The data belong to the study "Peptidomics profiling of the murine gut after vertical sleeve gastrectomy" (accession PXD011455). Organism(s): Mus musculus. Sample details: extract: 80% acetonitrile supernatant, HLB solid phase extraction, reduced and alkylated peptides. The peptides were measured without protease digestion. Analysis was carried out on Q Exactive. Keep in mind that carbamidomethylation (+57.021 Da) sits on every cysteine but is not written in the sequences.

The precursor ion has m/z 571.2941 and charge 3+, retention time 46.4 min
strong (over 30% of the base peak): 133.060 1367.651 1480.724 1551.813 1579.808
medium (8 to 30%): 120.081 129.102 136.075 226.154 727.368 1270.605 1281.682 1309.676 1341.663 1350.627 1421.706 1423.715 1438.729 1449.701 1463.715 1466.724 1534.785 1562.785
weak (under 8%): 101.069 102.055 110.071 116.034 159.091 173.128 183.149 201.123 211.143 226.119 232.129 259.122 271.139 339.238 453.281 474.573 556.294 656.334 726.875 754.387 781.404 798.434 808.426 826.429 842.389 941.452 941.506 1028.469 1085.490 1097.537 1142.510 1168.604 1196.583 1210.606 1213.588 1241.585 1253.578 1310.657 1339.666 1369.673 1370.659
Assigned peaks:
y1	133.060
y2	232.129
b2	211.143
b3	339.238
b4	453.281
b6	754.387
b9	1210.606
b10	1309.676
b11	1423.715
b13	1579.808
y1-17	116.034
y3-18	271.139
y8-17	941.452
y10-18	1241.585
b12-17	1463.715
b13-17	1562.785
b13-18(2+)	781.404
a2	183.149
a10	1281.682
a13	1551.813
internal PK	226.154
internal WRNV	556.294
imm(W)	159.091
Interpretation: LPKNWDWRNVNGVN
Confidence: 99%
Mods: none
Formula: C77H114N24O21
Cleavages seen: 9 of 13
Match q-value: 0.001
Taxon: Mus musculus
Measured neutral mass: 1710.860 Da
Order not fixed by the main ion series: L1-P2, W5-D6, W7-N9